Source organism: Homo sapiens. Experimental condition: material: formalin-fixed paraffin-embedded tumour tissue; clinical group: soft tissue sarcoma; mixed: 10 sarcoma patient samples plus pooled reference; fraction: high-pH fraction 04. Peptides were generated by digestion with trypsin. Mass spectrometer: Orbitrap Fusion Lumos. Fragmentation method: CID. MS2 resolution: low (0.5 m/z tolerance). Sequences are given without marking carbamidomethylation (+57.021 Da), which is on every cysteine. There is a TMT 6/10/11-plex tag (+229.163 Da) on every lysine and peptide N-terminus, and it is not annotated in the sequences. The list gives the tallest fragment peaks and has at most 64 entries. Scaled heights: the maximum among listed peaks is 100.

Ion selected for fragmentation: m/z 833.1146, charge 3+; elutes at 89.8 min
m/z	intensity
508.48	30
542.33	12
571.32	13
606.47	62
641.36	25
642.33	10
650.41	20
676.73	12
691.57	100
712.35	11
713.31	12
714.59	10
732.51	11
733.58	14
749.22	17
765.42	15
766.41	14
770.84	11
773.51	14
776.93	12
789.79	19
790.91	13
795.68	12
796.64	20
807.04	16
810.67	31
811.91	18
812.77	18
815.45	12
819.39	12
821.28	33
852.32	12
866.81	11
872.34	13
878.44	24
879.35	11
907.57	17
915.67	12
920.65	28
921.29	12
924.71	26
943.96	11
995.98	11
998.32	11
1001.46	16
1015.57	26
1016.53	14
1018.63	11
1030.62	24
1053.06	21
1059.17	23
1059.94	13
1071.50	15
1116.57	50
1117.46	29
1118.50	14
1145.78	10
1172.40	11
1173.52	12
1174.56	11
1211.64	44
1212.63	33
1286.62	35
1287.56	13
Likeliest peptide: NVVVACEN(+0.98)GLPVHLDQSIFR
Estimated probability: 0.99
Calculated monoisotopic mass: 2496.2998 Da | Error: +8.9 ppm | Explained intensity: 53% | Species: Homo sapiens | Stretches of unproven order: N1-V3, C6-E7, P11-V12, Q16-R20
Assigned peaks: y8++ at 508.48 | b3+ at 542.33 | y10++ at 606.47 | b4+ at 641.36 | b4+ isotope at 642.33 | y5+ at 650.41 | y12++ at 691.57 | b5+ at 712.35 | y6+ at 765.42 | b13++ at 810.67 | y7+ at 878.44 | y7+ isotope at 879.35 | b15++ at 924.71 | b7+ at 1001.46 | y8+ at 1015.57 | y8+ isotope at 1016.53 | b8+ at 1116.57 | b8+ isotope at 1117.46 | b9+ at 1173.52 | b9+ isotope at 1174.56 | y10+ at 1211.64 | y10+ isotope at 1212.63 | b10+ at 1286.62 | b10+ isotope at 1287.56